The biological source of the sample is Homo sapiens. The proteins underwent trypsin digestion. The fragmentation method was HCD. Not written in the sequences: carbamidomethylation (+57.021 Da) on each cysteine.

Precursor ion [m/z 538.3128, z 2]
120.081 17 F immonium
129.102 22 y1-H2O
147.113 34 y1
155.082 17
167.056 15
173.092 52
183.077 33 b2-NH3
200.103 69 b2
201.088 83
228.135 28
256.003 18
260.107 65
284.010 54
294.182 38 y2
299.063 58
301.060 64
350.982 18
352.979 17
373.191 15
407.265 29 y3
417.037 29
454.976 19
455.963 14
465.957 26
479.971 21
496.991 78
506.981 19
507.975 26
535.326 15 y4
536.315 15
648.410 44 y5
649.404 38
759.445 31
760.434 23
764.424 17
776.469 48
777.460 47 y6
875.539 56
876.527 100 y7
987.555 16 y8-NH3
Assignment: AQVQ(+0.98)LQLFK
Match confidence: favoured
Next best: AQVQLQ(+0.98)LFK - outside chance; AQ(+0.98)VQLQLFK - outside chance
These differ only in where the modification sits.
Organism: Homo sapiens
Neutral mass: 1074.611 Da